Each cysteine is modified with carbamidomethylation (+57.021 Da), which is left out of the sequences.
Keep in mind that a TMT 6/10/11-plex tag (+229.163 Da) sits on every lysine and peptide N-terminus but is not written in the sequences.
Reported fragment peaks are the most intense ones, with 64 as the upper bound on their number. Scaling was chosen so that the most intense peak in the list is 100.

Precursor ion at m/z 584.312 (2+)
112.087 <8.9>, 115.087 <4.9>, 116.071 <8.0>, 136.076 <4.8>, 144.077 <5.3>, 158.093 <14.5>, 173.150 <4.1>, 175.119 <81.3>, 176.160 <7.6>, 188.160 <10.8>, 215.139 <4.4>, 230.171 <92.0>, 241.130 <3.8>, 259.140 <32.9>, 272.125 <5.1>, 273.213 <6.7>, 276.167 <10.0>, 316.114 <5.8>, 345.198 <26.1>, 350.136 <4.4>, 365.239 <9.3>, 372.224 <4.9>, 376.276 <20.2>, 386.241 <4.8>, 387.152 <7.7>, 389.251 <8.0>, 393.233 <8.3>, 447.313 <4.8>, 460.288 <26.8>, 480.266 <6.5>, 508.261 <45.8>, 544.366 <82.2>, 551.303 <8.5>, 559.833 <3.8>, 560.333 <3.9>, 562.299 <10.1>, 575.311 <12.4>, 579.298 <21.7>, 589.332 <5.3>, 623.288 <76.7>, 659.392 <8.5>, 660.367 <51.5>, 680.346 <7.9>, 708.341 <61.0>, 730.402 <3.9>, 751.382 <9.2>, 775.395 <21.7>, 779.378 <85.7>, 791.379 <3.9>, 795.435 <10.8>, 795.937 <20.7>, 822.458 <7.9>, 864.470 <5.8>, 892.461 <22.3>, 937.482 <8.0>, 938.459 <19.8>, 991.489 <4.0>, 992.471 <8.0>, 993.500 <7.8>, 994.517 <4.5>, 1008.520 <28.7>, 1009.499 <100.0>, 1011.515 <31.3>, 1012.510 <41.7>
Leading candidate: YDAEAITR - secure
Mods: only the fixed ones
Formula: C48[13C]4H83N12[15N]O17
Calculated mass: 1166.6134 Da
Backbone bonds with an ion: 7 of 7
Protein's organism: Synechococcus elongatus
Neutral mass: 1166.609 Da
Residues whose order the peaks leave open: none
Identified fragments: imm R-NH3 (112.09), imm Y (136.08), y1-NH3 (158.09), y1 (175.12), IT internal (215.14), cleaved tag (230.17), y2-NH3 (259.14), AEA internal (272.13), y2 (276.17), DAE internal (316.11), a1 (365.24), y3-NH3 (372.22), DAEA internal (387.15), y3 (389.25), b1 (393.23), y4 (460.29), a2 (480.27), b2 (508.26), a3 (551.30), precursor-H2O^2 (575.31), b3 (579.30), y5 (589.33), y6 (660.37), a4 (680.35), b4 (708.34), a5 (751.38), y7 (775.40), b5 (779.38), a6 (864.47), b6 (892.46)

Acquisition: Organism(s): Synechococcus elongatus PCC 7942 = FACHB-805. Conditions of this sample: strain: PCC 7942; time: dawn; extract: insoluble pellet fraction. Enzyme used for proteolysis: trypsin. Fragmentation: HCD; instrument: Orbitrap Fusion Lumos.